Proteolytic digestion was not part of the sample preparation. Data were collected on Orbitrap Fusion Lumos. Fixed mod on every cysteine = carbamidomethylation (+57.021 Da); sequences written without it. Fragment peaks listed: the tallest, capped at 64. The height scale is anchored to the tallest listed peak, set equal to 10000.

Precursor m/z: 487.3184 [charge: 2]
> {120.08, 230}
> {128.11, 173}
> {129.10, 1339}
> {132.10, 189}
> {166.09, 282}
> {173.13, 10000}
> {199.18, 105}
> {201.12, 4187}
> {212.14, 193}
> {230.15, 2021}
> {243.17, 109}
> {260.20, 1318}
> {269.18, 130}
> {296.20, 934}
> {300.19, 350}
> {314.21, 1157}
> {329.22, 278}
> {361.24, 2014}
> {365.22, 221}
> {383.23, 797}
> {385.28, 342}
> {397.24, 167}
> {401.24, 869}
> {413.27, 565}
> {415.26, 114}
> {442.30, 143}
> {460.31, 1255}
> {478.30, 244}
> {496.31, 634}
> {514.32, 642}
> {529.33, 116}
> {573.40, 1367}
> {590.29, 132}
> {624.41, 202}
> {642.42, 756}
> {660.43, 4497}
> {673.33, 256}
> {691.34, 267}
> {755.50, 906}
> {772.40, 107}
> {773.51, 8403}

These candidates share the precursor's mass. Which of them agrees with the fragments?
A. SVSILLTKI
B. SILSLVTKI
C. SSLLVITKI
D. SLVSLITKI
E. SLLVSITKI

The peptide is SILSLVTKI (B).

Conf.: very high
Peak assignments: a2 173.13 | y7 773.51 | y6 660.43 | b2 201.12 | int(TK) 230.15 | y3 361.24 | y5 573.40 | y2 260.20 | y4 460.31 | b3 314.21 | b3-H2O 296.20 | y7-H2O 755.50 | b4 401.24 | b4-H2O 383.23 | y6-H2O 642.42 | b5 514.32 | b5-H2O 496.31 | int(LSLV) 413.27 | int(SLV) 300.19 | int(VTK) 329.22 | int(TK-H2O) 212.14 | y1 132.10 | y4-H2O 442.30 | y2-NH3 243.17